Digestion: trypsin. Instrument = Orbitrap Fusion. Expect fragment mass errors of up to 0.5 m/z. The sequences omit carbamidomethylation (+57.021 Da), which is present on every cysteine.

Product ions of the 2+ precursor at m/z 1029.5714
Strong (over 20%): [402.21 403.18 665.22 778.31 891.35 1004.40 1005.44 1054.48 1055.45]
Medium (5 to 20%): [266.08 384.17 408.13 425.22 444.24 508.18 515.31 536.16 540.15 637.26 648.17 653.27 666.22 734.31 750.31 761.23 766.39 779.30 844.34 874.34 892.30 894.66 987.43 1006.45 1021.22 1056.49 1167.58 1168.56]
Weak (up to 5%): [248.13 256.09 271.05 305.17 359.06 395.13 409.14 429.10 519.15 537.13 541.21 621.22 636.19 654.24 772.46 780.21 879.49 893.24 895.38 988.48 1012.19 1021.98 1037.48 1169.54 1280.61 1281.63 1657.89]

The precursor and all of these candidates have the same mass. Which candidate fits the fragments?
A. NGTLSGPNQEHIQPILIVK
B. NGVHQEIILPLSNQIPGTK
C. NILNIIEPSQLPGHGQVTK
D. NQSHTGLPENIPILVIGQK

Choice B, NGVHQEIILPLSNQIPGTK. For the b and y ions, the match counts are 2 for A, 17 for B, 1 for C and 2 for D.

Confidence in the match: very strong
Annotated peaks: 248.13 y2 | 271.05 b3 | 305.17 y3 | 384.17 y4-H2O | 402.21 y4 | 403.18 y4 iso1 | 408.13 b4 | 409.14 b4 iso1 | 508.18 a5 | 515.31 y5 | 519.15 b5-NH3 | 536.16 b5 | 537.13 b5 iso1 | 637.26 a6 | 648.17 b6-NH3 | 665.22 b6 | 666.22 b6 iso1 | 750.31 a7 | 761.23 b7-NH3 | 778.31 b7 | 779.30 b7 iso1 | 844.34 y8 | 874.34 b8-NH3 | 891.35 b8 | 892.30 b8 iso1 | 894.66 y16 2+ | 987.43 b9-NH3 | 988.48 b9-NH3 iso1 | 1004.40 b9 | 1005.44 b9 iso1 | 1037.48 y10-NH3 | 1054.48 y10 | 1055.45 y10 iso1 | 1167.58 y11 | 1168.56 y11 iso1 | 1280.61 y12 | 1281.63 y12 iso1